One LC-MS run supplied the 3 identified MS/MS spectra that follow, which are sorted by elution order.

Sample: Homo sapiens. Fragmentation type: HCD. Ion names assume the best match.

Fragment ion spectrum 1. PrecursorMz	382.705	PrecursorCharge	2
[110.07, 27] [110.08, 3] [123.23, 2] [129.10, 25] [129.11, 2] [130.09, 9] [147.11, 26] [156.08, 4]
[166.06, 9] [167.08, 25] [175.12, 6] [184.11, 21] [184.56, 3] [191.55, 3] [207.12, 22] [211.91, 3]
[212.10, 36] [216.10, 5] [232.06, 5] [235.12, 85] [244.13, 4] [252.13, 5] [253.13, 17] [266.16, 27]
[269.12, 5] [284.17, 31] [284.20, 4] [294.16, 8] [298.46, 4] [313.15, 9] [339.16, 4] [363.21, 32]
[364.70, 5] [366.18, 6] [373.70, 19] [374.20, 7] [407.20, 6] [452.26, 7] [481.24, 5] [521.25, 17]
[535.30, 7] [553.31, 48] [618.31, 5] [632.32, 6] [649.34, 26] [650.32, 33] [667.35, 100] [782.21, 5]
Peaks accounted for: 110.07: H immonium, 129.10: y1-H2O, 130.09: y1-NH3, 147.11: y1, 184.11: a2, 207.12: int. PH-CO, 212.10: b2, 216.10: int. NT, 235.12: int. PH, 266.16: y2-H2O, 284.17: y2, 313.15: b3, 363.21: y3-H2O, 366.18: b4-H2O, 373.70: prec-H2O²⁺, 374.20: prec-NH3²⁺, 452.26: y4, 481.24: b5, 535.30: y5-H2O, 553.31: y5, 649.34: y6-H2O, 650.32: y6-NH3, 667.35: y6
Possible peptides: {"PNTAPHK": 0.99}
Modifications: none
Calculated monoisotopic mass: 763.3977 Da
Protein match: Ferrochelatase, mitochondrial (FECH, P22830)
Residues: 152-158
Species: Homo sapiens

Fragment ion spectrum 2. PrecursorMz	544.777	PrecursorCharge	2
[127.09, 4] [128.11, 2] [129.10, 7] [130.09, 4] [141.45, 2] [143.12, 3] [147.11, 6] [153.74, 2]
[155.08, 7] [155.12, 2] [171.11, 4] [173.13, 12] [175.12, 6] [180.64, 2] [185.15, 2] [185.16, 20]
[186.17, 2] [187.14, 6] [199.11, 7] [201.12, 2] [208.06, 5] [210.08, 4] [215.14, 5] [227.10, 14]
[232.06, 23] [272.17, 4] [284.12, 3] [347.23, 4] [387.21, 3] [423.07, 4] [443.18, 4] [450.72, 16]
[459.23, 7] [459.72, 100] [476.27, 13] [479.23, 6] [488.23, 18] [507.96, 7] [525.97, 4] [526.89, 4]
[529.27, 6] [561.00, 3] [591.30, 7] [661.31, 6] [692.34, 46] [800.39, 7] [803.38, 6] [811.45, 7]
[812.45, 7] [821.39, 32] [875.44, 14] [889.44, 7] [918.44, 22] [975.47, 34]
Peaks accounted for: 127.09: int. GP-CO, 129.10: y1-H2O, 130.09: y1-NH3, 143.12: a2, 147.11: y1, 155.08: int. GP, 171.11: b2, 173.13: int. SI-CO, 199.11: int. PQ(deam)-CO, 201.12: int. SI, 227.10: int. PQ(deam), 284.12: int. GPQ(deam), 347.23: y3, 443.18: int. PQ(deam)TD, 450.72: y8-H2O²⁺, 459.72: y8²⁺, 476.27: y4, 479.23: y9-H2O²⁺, 488.23: y9²⁺, 591.30: y5, 692.34: y6, 803.38: y7-H2O, 821.39: y7, 918.44: y8, 975.47: y9
Possible peptides: {"LGPQ(deam)TDESIK": 0.99}
Modifications: deamidation on Q4
Calculated monoisotopic mass: 1087.5397 Da
Protein match: Ferrochelatase, mitochondrial (FECH, P22830)
Residues: 311-320
Species: Homo sapiens

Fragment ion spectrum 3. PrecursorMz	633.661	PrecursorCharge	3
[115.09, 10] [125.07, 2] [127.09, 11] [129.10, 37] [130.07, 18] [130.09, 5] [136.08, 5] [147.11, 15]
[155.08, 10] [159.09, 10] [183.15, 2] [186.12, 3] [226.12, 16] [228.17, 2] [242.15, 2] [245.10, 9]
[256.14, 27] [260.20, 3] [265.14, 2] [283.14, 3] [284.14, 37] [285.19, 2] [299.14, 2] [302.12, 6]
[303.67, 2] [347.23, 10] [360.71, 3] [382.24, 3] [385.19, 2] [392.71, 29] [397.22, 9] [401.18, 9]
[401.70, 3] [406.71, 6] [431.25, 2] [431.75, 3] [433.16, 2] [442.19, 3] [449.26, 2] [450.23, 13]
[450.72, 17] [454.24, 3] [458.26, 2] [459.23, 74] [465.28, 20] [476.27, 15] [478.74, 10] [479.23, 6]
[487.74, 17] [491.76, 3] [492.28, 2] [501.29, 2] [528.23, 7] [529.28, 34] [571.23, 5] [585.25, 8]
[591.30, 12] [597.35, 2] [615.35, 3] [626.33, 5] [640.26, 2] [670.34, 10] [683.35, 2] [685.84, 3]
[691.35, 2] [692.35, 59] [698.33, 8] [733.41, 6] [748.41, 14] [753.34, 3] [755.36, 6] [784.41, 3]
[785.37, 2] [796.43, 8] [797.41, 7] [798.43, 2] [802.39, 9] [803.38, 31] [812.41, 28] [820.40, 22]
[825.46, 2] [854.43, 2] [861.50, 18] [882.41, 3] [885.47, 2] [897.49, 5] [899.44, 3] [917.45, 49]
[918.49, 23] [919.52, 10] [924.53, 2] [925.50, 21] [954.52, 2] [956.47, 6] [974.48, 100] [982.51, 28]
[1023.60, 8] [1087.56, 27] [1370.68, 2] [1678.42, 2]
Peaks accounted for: 127.09: int. GP-CO, 129.10: y1-H2O, 130.09: y1-NH3, 147.11: y1, 155.08: int. GP, 159.09: W immonium, 226.12: int. PQ, 228.17: b2, 245.10: int. PM(ox), 256.14: int. PW-CO, 260.20: y2, 265.14: b5²⁺, 283.14: int. GPQ, 284.14: int. PW, 285.19: b3, 302.12: int. GPM(ox), 347.23: y3, 382.24: b4, 397.22: int. PWL, 401.18: int. VGPM(ox), 401.70: y7-H2O²⁺, 406.71: b7²⁺, 433.16: int. TDES, 442.19: int. PQTD, 450.23: y8-H2O²⁺, 450.72: y8-NH3²⁺, 454.24: b8-H2O²⁺, 458.26: y4-H2O, 459.23: y8²⁺, 465.28: b5-CH4SO, 476.27: y4, 478.74: y9-H2O²⁺, 479.23: y9-NH3²⁺, 487.74: y9²⁺, 491.76: b9²⁺, 501.29: a5, 528.23: int. PM(ox)PW, 529.28: b5, 571.23: int. PQTDE, 591.30: y5, 626.33: b6, 685.84: y12²⁺, 692.35: y6, 698.33: int. PM(ox)PWLG, 748.41: b7-CH4SO, 784.41: a7, 802.39: y7-H2O, 803.38: y7-NH3, 812.41: b7, 820.40: y7, 861.50: b8-CH4SO, 899.44: y8-H2O, 917.45: y8, 925.50: b8, 954.52: a9, 956.47: y9-H2O, 974.48: y9, 982.51: b9, 1087.56: y10, 1370.68: y12
Possible peptides: {"KVGPM(ox)PWLGPQTDESIK": 0.99}
Modifications: oxidation on M5
Calculated monoisotopic mass: 1897.9608 Da
Protein match: Ferrochelatase, mitochondrial (FECH, P22830)
Residues: 304-320
Species: Homo sapiens